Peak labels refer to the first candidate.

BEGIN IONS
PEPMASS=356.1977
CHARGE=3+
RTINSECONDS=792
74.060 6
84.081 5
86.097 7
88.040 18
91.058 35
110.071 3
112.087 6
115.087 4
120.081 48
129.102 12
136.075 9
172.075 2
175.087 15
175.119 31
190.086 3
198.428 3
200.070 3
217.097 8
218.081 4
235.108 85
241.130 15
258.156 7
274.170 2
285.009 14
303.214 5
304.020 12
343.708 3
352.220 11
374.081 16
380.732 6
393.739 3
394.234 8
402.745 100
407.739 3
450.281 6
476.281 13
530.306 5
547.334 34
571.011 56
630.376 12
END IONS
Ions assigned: 175.119 -> y1, 303.214 -> y2, 450.281 -> y3, 547.334 -> y4, 274.170 -> y4++, 352.220 -> y5++, 402.745 -> y6++, 476.281 -> y7++, 530.306 -> y4-NH3, 343.708 -> y5-NH3++, 393.739 -> y6-H2O++, 394.234 -> y6-NH3++, 88.040 -> a1, 235.108 -> a2, 258.156 -> internal TR, 74.060 -> imm. T, 84.081 -> imm. K-NH3, 112.087 -> imm. R-NH3, 120.081 -> imm. F
Candidates, best first: {"DFTRPFKR": "99%"}
PTMs: none
Calculated mass: 1065.5720 Da
Matched intensity: 62%
Bonds covered: 7 of 7
Protein match: SPRY domain-containing protein (SMACR_00196, A0A8S9A6K9)
Protein positions: 401-408
Precursor neutral mass: 1065.571 Da

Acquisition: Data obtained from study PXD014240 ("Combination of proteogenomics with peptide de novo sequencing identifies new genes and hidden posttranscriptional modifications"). Source species: Sordaria macrospora. The sample: strain: R19027 (wild type); genotype: wild type; genome: PRJNA391581; material: mycelium; time: 7 days; medium: BMM liquid medium; method: trypsin digestion, pH 8. enzyme=trypsin.